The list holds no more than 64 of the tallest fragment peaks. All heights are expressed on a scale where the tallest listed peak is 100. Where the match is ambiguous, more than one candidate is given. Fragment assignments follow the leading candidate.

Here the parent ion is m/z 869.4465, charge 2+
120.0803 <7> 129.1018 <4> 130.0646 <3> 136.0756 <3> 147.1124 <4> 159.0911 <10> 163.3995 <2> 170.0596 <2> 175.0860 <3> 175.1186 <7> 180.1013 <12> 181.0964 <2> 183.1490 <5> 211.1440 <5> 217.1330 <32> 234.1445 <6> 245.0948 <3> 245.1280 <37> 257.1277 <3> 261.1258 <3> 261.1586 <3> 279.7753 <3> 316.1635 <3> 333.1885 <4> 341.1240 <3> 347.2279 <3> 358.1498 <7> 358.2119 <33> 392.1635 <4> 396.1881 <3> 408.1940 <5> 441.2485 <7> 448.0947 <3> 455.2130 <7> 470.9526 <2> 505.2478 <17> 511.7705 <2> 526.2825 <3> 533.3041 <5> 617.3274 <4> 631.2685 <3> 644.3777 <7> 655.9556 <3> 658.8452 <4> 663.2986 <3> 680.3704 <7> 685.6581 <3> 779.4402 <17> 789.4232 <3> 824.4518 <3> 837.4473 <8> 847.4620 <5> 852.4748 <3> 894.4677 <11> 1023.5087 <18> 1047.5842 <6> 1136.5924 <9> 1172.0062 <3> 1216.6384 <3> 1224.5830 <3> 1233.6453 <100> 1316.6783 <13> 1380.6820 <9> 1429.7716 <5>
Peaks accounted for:
  1233.6453 y(11)
  245.1280 b(2)
  358.2119 b(3)
  217.1330 a(2)
  1023.5087 y(9)
  505.2478 b(4)
  779.4402 y(7)
  1316.6783 y(12)-CH4SO
  894.4677 y(8)
  1380.6820 y(12)
  1136.5924 y(10)
  837.4473 prec-CH4SO^2
  175.1186 y(1)
  680.3704 y(6)
  120.0803 imm(F)
  455.2130 internal PIED
  441.2485 b(4)-CH4SO
  1429.7716 y(13)-CH4SO
  183.1490 internal PI-CO
  408.1940 internal FLM[+15.9949]
  533.3041 y(5)
  211.1440 internal PI
  617.3274 y(11)^2
  333.1885 y(3)
  245.0948 internal M[+15.9949]P
  261.1258 internal LM[+15.9949]
  316.1635 y(3)-NH3
  261.1586 internal FL
Ranked matches:
- PFLM[+15.9949]PIEDVFSITGR (prob. 0.99)
Mods: oxidation on M4; Monoisotopic mass: 1736.8807 Da; Intensity explained: 73%; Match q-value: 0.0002; Protein match: Elongation factor Tu (tuf, A0A2G9IHV0); Location: 211-225; Organism: Prevotella intermedia

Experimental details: The biological material was derived from Prevotella intermedia ATCC 25611 = DSM 20706. Sample conditions: strain: ATCC 25611; medium: brain-heart infusion and tryptic soy broth with hemin, vitamin K and cysteine; time: 24 h growth. Digested with trypsin. Tandem mass spectra were obtained on Orbitrap Fusion Lumos.